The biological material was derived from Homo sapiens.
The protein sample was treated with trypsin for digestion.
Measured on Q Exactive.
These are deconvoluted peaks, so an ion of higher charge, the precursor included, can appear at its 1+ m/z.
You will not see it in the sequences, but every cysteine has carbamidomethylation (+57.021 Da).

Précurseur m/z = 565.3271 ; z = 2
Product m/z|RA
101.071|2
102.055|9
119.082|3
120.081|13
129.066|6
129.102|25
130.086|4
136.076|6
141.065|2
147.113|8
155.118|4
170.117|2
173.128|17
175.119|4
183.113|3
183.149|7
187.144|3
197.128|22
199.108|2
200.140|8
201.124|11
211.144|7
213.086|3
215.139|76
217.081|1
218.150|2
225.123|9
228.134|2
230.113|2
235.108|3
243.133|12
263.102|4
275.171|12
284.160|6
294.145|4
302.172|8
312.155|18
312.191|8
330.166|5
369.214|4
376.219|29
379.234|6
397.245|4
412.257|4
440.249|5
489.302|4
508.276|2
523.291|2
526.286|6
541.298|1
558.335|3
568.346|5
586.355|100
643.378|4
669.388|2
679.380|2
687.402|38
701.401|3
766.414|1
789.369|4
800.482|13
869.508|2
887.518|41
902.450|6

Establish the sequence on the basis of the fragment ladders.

For precursor m/z 565.3271 and charge 2+: neutral mass 1128.640 Da.

Start at 19.018 (water plus a proton) and follow the y series from the C-terminus:
y1 147.113: +128.095 = K
y2 218.150: +71.037 = A
y3 275.171: +57.021 = G
y4 376.219: +101.048 = T
y5 489.302: +113.083 = L/I
y6 586.355: +97.053 = P
y7 687.402: +101.047 = T
y8 800.482: +113.080 = L/I
y9 887.518: +87.036 = S
Subtracting the last y ion from MH+: 242.13 = a mass that would fit E + L/I, or K + N

b ladder as read from the N-terminus, with a proton (1.007) as the base:
b2 243.133: +242.126 = a mass that would fit E + L/I, or K + N
b3 330.166: +87.033 = S

Sequence with mass gaps: <gap 242.126>SLTPLTGAK. L is written for L/I.

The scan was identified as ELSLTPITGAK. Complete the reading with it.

242.126 = EL (calculated 242.127)
The whole peptide comes to 1128.639 Da, against 1128.640 measured.

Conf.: confident, 99%
What each peak is: 101.07 GA-CO internal, 102.06 a1, 129.07 GA internal, 129.10 y1-H2O, 130.09 y1-NH3, 147.11 y1, 183.15 PI-CO internal, 199.11 TP internal, 200.14 y2-H2O, 201.12 y2-NH3, 211.14 PI internal, 215.14 a2, 218.15 y2, 225.12 b2-H2O, 230.11 TGA internal, 243.13 b2, 275.17 y3, 302.17 a3, 312.16 b3-H2O, 312.19 LTP internal, 330.17 b3, 369.21 PITG internal, 376.22 y4, 440.25 PITGA internal, 489.30 y5, 526.29 b5-H2O, 568.35 y6-H2O, 586.36 y6, 669.39 y7-H2O, 687.40 y7, 800.48 y8, 869.51 y9-H2O, 887.52 y9